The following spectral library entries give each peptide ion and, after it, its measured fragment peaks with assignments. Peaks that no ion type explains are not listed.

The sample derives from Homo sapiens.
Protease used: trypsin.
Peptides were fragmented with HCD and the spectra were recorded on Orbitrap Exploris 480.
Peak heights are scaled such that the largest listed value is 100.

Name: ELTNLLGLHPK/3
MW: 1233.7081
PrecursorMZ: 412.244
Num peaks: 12
147.113 15 y(1)
215.139 37 a(2)
243.134 20 b(2)
244.166 35 y(2)
308.172 41 internal GLH
326.171 23 b(3)-H2O
329.182 27 internal LTN
437.762 17 y(8)-NH3++
496.798 29 y(9)++
551.330 100 y(5)
571.309 16 b(5)
664.415 38 y(6)
Match probability: 0.99

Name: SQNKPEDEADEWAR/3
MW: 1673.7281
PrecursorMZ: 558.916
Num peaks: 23
159.091 11 Imm-W
175.119 32 y(1)
198.087 11 b(2)-H2O
199.071 16 b(2)-NH3
216.098 51 b(2)
246.156 30 y(2)
432.235 64 y(3)
456.190 8 b(8)-NH3++
471.172 11 internal PEDE
543.267 10 y(4)-H2O
553.240 10 precursor-NH3+++
561.278 64 y(4)
609.258 16 y(10)++
673.304 10 y(11)++
676.304 100 y(5)
730.326 28 y(12)++
730.826 30 y(12)++ iso1
747.340 56 y(6)
785.843 18 y(13)-NH3++
786.343 28 y(13)-NH3++ iso1
799.356 19 b(7)
876.384 16 y(7)
991.410 10 y(8)
Match probability: 0.99